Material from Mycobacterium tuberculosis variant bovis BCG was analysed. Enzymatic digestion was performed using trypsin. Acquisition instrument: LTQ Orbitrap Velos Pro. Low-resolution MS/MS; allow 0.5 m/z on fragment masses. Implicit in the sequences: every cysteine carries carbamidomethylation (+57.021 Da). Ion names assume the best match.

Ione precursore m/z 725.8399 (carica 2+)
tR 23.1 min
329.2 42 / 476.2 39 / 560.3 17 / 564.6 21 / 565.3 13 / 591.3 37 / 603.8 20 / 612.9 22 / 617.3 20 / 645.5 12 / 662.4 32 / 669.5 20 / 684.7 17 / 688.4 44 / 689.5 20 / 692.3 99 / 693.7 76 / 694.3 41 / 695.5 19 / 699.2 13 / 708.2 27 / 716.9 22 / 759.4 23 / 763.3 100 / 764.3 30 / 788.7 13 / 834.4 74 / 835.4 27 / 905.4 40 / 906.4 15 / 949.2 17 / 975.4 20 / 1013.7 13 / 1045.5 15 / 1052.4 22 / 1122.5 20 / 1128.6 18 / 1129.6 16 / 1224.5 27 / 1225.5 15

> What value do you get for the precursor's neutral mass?
By the relation M = (m/z − 1.00728) × 2, M is 1449.665 Da.

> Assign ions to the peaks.
y3 (329.2), y4 (476.2), y5 (591.3), y12-H2O(2+) (603.8), y12(2+) (612.9), b6 (617.3), y13(2+) (669.5), b7 (688.4), b7 iso1 (689.5), y6 (692.3), parent-H2O(2+) (716.9), b8 (759.4), y7 (763.3), y7 iso1 (764.3), y8 (834.4), y8 iso1 (835.4), y9 (905.4), y9 iso1 (906.4), b10 (975.4), y10 (1052.4), b11 (1122.5), y12 (1224.5), y12 iso1 (1225.5)

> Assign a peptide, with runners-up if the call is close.
LLGDM(ox)AAATDM(ox)PGR
Chance of being right: 99%
Next best: nothing close